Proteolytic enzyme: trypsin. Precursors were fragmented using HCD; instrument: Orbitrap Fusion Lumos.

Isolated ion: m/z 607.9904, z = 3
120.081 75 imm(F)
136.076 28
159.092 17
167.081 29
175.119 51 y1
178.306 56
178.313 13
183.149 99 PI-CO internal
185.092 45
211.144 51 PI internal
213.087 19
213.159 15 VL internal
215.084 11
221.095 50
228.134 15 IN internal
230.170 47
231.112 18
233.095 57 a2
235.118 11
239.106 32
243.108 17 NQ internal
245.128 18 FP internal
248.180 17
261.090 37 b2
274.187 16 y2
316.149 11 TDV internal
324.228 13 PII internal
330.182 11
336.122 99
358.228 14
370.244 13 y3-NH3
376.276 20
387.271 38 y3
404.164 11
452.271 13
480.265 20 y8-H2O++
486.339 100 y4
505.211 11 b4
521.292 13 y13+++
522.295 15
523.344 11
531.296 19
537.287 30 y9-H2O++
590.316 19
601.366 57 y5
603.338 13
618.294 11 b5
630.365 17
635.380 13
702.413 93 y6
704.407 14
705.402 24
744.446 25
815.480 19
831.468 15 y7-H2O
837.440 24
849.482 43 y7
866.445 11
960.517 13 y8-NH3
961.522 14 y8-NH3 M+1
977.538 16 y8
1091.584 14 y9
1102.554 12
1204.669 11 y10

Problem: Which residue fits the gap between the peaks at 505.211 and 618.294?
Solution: Taking the difference yields 113.083, in agreement with leucine or isoleucine (L/I), residue mass 113.084.

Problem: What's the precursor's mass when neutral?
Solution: Neutral mass: 1820.949 Da; formula: (m/z − 1.00728) × 3.

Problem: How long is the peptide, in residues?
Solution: Length: 15 residues.

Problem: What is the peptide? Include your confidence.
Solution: EMFPIINQFTDVLVR, secure